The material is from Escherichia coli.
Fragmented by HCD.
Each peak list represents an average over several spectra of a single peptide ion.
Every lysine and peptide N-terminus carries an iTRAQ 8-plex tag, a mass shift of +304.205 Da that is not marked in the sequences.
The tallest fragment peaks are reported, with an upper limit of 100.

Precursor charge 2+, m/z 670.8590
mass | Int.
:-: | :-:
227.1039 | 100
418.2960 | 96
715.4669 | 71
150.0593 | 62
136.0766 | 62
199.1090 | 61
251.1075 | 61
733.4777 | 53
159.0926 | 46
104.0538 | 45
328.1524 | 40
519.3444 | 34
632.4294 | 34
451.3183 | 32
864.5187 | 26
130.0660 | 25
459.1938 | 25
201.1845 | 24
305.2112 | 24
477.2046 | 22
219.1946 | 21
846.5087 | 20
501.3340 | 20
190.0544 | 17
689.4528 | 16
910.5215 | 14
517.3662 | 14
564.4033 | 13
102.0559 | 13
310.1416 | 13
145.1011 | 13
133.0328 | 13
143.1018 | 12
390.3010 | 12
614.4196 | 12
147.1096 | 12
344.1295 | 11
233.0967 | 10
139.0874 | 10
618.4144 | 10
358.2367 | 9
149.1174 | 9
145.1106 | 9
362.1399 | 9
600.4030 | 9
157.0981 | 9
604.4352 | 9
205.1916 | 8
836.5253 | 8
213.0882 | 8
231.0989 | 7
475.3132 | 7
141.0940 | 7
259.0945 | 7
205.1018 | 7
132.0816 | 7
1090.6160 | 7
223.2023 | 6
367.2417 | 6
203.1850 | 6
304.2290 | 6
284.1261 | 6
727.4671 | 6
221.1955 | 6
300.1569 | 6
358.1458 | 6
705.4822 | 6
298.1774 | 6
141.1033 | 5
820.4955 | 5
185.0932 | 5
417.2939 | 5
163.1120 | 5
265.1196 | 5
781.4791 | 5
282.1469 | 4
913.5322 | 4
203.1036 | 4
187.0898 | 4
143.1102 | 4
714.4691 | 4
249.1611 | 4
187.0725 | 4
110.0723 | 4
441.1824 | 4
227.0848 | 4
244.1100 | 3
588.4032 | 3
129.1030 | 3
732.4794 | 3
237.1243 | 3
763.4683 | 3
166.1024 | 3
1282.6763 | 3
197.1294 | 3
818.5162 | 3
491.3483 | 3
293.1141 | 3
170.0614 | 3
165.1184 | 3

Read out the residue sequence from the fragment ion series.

The uncharged mass of the precursor at m/z 670.8590 (2+) is 1339.703 Da.

y series, read from the C-terminus, starting from water plus a proton (19.018):
y1 150.0593: +131.0415 = M
y2 251.1075: +101.0482 = T
y4 477.2046: +226.0971 = a gap that may be E + P (this step gives no order)
From the last y ion to the whole peptide (MH+): 863.51 = a gap, left open

b ladder (N-terminus first), start = proton (1.007):
b1 418.2960: +417.2887 = L/I with the terminal +304.21
b2 519.3444: +101.0484 = T
b3 632.4294: +113.0850 = L/I
b4 733.4777: +101.0483 = T
b5 864.5187: +131.0410 = M
b7 1090.6160: +226.0973 = a gap that may be E + P (this step gives no order)
Last b ion to MH+ minus water: 232.08 = a gap that may be M + T (this step gives no order)

From these steps alone: LTLTM(226.0973 Da)TM. L stands for leucine or isoleucine, which have the same mass.

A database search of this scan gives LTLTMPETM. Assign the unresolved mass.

226.0973 Da is PE, whose residues add up to 226.095.
Peptide mass: 1339.703 Da (calculated).

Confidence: very strong
Peaks accounted for: 102.0559 [imm E], 104.0538 [imm M], 150.0593 [y1], 199.1090 [int(PE-CO)], 203.1036 [int(ET-CO)], 213.0882 [int(ET-H2O)], 227.1039 [int(PE)], 231.0989 [int(ET)], 233.0967 [y2-H2O], 251.1075 [y2], 305.2112 [intact tag], 310.1416 [int(PET-H2O)], 328.1524 [int(PET)], 358.1458 [int(MPE)], 362.1399 [y3-H2O], 390.3010 [a1], 418.2960 [b1], 459.1938 [y4-H2O], 477.2046 [y4], 491.3483 [a2], 501.3340 [b2-H2O], 519.3444 [b2], 604.4352 [a3], 614.4196 [b3-H2O], 632.4294 [b3], 705.4822 [a4], 715.4669 [b4-H2O], 733.4777 [b4], 836.5253 [a5], 846.5087 [b5-H2O], 864.5187 [b5], 1090.6160 [b7]